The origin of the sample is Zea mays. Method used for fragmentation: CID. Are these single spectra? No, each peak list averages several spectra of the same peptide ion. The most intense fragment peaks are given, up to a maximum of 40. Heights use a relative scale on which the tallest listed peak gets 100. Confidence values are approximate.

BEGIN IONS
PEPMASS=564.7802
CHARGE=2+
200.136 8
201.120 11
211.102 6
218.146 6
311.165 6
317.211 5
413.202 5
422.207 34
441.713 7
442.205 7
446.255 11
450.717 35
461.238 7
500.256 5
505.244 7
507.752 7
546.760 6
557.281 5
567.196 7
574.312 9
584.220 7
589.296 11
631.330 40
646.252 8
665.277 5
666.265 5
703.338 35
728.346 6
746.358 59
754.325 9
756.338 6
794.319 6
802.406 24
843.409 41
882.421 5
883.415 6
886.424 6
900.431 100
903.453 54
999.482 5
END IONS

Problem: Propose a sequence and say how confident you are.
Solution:
  EVGPDGQEVAK, 99%

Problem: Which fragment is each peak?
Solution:
- y2-H2O, 200.14
- a2, 201.12
- b2-H2O, 211.10
- y2, 218.15
- y3, 317.21
- y8-H2O++, 413.20
- y8++, 422.21
- y9-H2O++, 441.71
- y9-NH3++, 442.21
- y4, 446.26
- y9++, 450.72
- y10++, 500.26
- y5-NH3, 557.28
- y5, 574.31
- y6, 631.33
- b7-H2O, 665.28
- b7-NH3, 666.27
- y7-H2O, 728.35
- y7, 746.36
- b8-H2O, 794.32
- y8, 843.41
- y9-H2O, 882.42
- y9-H2O isotope, 883.42
- y9, 900.43